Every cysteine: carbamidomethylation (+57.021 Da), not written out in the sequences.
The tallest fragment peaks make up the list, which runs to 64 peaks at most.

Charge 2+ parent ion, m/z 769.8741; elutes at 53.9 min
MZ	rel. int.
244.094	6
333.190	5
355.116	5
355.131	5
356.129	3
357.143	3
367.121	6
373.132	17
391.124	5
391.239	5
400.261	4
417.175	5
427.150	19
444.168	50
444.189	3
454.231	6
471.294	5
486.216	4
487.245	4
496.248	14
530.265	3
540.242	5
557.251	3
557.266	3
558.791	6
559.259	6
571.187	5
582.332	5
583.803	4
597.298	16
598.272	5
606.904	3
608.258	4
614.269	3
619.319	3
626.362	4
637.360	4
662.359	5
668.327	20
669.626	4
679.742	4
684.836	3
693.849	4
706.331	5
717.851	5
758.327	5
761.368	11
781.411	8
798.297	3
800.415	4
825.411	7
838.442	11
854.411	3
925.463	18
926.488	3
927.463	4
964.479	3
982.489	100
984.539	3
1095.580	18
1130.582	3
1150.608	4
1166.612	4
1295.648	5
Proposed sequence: DQEALGSGLATSSFR (very strong)
Modifications: none; Precursor mass error: -2.3 ppm; Backbone bonds with an ion: 10 of 14; Organism: Bos taurus; Order taken from the database: D1-Q2, S12-R15
Matched peaks:
244.09 b2
355.13 b3-H2O
373.13 b3
427.15 b4-NH3
444.17 b4
454.23 y9-H2O^2
496.25 y4
557.25 b5
583.80 y12^2
597.30 y5
614.27 b6
668.33 y6
758.33 b8
761.37 precursor-NH3^2
781.41 y7
838.44 y8
925.46 y9
964.48 y10-H2O
982.49 y10
1095.58 y11
1166.61 y12
1295.65 y13

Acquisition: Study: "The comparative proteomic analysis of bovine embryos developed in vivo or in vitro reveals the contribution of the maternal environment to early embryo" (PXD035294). In terms of species, the sample is from Bos taurus. Digestion of the proteins employed trypsin. Analysis was carried out on timsTOF.